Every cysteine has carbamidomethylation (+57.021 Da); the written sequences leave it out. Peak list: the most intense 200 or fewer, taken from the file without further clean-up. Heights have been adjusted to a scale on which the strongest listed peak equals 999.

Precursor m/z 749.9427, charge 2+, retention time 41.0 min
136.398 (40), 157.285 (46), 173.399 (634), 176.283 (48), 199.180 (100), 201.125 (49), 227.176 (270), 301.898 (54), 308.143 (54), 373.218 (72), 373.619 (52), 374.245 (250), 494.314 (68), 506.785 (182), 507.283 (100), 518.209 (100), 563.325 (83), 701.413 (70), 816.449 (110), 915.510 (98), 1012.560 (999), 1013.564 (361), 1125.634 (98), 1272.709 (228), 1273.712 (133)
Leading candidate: IIFLPVDLHYLR (0.99)
Formula: C74H115N17O16
Matched intensity: 72%
Backbone bonds with an ion: 6 of 11
Observed mass: 1497.871 Da
Assignments: 199.180: a2, 227.176: b2, 374.245: b3, 506.785: y8++, 507.283: y8++ iso1, 563.325: y9++, 701.413: y5, 816.449: y6, 915.510: y7, 1012.560: y8, 1013.564: y8 iso1, 1125.634: y9, 1272.709: y10, 1273.712: y10 iso1

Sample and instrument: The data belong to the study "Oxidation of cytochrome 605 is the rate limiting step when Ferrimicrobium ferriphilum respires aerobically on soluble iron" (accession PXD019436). The sample comes from Ferrimicrobium acidiphilum DSM 19497. Conditions of this sample: run type: fraction series; strain: DSM 19497; material: cells; fraction: basic reverse phase fraction 08. Digest: trypsin. Instrument: Orbitrap Fusion, HCD.